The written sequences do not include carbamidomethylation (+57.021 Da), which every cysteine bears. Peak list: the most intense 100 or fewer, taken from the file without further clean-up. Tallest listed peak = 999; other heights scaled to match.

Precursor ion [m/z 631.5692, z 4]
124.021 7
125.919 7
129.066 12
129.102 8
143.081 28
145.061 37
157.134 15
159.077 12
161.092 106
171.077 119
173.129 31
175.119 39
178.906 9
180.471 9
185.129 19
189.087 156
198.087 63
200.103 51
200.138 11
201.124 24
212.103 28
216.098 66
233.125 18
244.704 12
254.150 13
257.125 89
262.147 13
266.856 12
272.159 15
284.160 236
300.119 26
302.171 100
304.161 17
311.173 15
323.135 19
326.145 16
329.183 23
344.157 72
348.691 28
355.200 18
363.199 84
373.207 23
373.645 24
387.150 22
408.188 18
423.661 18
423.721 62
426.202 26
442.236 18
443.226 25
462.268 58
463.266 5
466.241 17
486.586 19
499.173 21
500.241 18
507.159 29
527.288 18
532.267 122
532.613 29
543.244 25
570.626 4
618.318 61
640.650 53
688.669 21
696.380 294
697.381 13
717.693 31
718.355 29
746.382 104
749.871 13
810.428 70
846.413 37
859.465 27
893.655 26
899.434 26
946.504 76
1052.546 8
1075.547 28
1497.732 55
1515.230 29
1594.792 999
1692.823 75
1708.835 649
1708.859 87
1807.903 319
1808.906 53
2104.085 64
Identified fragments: int(GA) 129.066 | int(SG) 145.061 | int(LA-CO) 157.134 | int(AS) 159.077 | a2 161.092 | b2-H2O 171.077 | int(SL-CO) 173.129 | y1 175.119 | int(LA) 185.129 | b2 189.087 | int(ASG-H2O) 198.087 | int(AQ) 200.103 | int(SL) 201.124 | int(NP) 212.103 | int(ASG) 216.098 | int(SLA-H2O) 254.150 | int(GAQ) 257.125 | y2 262.147 | int(SLA) 272.159 | b3-H2O 284.160 | b3 302.171 | int(VNP) 311.173 | int(LASG) 329.183 | int(SGAQ) 344.157 | y6++ 348.691 | b4-H2O 355.200 | y3 363.199 | b4 373.207 | b5-H2O 442.236 | y4 462.268 | y12+++ 466.241 | y14+++ 532.267 | int(PTTQD) 543.244 | y19+++ 688.669 | y6 696.380 | y6 isotope 697.381 | y20+++ 717.693 | y7 810.428 | y15-NH3++ 846.413 | y9 1052.546 | y13 1497.732 | y14 1594.792 | y15 1708.835 | y16 1807.903 | y16 isotope 1808.906
Leading candidate: TSLASGAQVNPTTQDNKNPHVTSR, probability 0.99
Modified residues: none
Theoretical neutral mass: 2522.2473 Da
Explained intensity: 78%
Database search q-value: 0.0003
Organism: Homo sapiens
Measured neutral mass: 2522.248 Da

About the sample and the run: Organisms in this study: Homo sapiens and Mus musculus. For digestion, trypsin was used. The experiment used Q Exactive as its mass spectrometer.